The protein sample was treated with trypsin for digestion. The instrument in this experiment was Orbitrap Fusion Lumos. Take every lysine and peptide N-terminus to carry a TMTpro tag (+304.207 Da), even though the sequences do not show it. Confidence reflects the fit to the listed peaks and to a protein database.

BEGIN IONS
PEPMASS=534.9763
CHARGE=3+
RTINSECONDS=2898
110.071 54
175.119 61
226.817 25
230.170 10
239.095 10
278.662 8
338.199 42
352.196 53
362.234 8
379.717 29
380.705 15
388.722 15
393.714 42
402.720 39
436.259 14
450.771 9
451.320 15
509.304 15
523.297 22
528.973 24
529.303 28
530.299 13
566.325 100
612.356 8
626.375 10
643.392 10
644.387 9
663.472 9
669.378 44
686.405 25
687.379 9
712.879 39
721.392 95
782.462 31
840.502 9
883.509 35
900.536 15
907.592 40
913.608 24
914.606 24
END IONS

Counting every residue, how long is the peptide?
Residue count: 12.

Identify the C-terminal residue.
Arginine, R.

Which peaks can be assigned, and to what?
y1 = 175.119 | y6 = 686.405 | y8 = 900.536 | y8++ = 450.771 | b1 = 362.234 | b2 = 509.304 | b3 = 566.325 | b4++ = 352.196 | b5++ = 402.720 | y5-NH3 = 612.356 | y6-NH3 = 669.378 | y7-NH3 = 782.462 | y8-NH3 = 883.509 | b5-H2O++ = 393.714 | parent-H2O+++ = 528.973 | parent-NH3+++ = 529.303 | imm(H) = 110.071

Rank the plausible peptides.
1. GFGHTLGNALRR (99%)

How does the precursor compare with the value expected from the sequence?
By calculation the m/z is 534.9764, which means an error of -0.3 ppm.

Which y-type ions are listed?
y1, y6 and y8.

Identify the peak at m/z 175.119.
m/z 175.119 corresponds to y1, i.e. the last residue (R), charge 1+.

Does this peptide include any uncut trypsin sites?
Missed cleavages: 1; C-terminal to R11.